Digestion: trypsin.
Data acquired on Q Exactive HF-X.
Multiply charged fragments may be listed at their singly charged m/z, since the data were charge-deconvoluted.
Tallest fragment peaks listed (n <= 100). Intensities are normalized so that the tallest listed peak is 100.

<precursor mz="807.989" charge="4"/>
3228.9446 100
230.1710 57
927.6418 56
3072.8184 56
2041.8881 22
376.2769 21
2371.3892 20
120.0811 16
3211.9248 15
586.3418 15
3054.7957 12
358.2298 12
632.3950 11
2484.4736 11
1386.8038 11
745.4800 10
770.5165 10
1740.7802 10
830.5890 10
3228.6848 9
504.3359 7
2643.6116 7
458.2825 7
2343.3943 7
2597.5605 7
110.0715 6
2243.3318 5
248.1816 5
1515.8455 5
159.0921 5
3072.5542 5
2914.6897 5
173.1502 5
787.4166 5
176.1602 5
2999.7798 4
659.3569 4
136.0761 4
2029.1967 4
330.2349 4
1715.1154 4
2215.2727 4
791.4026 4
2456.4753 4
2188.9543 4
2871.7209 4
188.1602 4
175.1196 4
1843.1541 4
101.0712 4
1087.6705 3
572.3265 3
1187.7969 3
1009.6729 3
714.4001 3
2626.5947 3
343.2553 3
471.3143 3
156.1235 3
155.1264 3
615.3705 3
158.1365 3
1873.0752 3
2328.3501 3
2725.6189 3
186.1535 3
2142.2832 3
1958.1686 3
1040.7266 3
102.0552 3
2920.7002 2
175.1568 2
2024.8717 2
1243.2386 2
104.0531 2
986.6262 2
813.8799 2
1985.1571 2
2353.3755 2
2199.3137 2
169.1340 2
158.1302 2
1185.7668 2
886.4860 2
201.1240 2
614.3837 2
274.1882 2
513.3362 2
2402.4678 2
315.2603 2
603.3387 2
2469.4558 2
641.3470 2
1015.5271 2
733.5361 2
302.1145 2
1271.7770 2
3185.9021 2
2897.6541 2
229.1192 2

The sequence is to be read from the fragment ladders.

Given a precursor m/z of 807.989 and a charge of 4+, the neutral mass equals 3227.927 Da.

The y ions, taken from the C-terminus, build up from water plus a proton (19.018):
y1 376.2769: +357.2591 = K(+229.16)
y2 504.3359: +128.0590 = Q
y3 632.3950: +128.0591 = Q
y4 745.4800: +113.0850 = L/I
y6 986.6262: +241.1462 = possibly L/I + Q
y7 1087.6705: +101.0443 = T
y 1843.1541: +755.4836 = unidentified residues
y 1958.1686: +115.0145 = D
y 2402.4678: +444.2992 = possibly K(+229.16) + S
y 2643.6116: +241.1438 = possibly L/I + Q
y 2871.7209: +228.1093 = possibly D + L/I, or E + V, or M + P
MH+ exceeds the last y ion by 357.21, corresponding to Q with the terminal +229.16

Beginning at a proton (1.007), read the b ions from the N-terminus:
b1 358.2298: +357.2225 = Q with the terminal +229.16
b2 471.3143: +113.0845 = L/I
b3 586.3418: +115.0275 = D
b4 714.4001: +128.0583 = Q
b 1271.7770: +557.3769 = unidentified residues
b 1386.8038: +115.0268 = D
b 1515.8455: +129.0417 = E
b 2029.1967: +513.3512 = possibly K(+229.16) + R
b 2142.2832: +113.0865 = L/I
b 2243.3318: +101.0486 = T
b 2371.3892: +128.0574 = Q
b 2484.4736: +113.0844 = L/I
b 2597.5605: +113.0869 = L/I
b 2725.6189: +128.0584 = Q
Remainder from the last b ion to MH+ minus water: 485.30 = possibly K(+229.16) + Q

Given the precursor mass, the b ion at 714.4001 and the y ion at 2402.4678 break bonds that are 113.07 apart: L/I

Reading, N- to C-terminus: (+229.16)-QLDQL(444.2992 Da)DE(513.3512 Da)LTQLLQQK(+229.16) (unresolved stretches are given as masses). Any L could be I.

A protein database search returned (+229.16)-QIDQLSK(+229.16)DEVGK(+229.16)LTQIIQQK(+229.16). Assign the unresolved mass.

Gap 444.2992 -> SK(+229.16) (444.290)
Gap 513.3512 -> VGK(+229.16) (513.348)
Calculated mass 3227.926 Da; observed 3227.927 Da.

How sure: 0.99
Peak identities: 3228.9446 precursor; 230.1710 tag ion; 376.2769 y1; 2371.3892 b15; 586.3418 b3; 358.2298 b1; 632.3950 y3; 2484.4736 b16; 1386.8038 b8; 745.4800 y4; 504.3359 y2; 2643.6116 y17; 2343.3943 a15; 2597.5605 b17; 2243.3318 b14; 1515.8455 b9; 2029.1967 b12; 330.2349 a1; 2456.4753 a16; 2871.7209 y19; 1843.1541 y12; 101.0712 Imm-Q; 1087.6705 y7; 714.4001 b4; 2626.5947 y17-NH3; 471.3143 b2; 615.3705 y3-NH3; 2725.6189 b18; 2142.2832 b13; 1958.1686 y13; 102.0552 Imm-E; 986.6262 y6; 2353.3755 b15-H2O; 614.3837 y3-H2O; 2402.4678 y15; 1271.7770 b7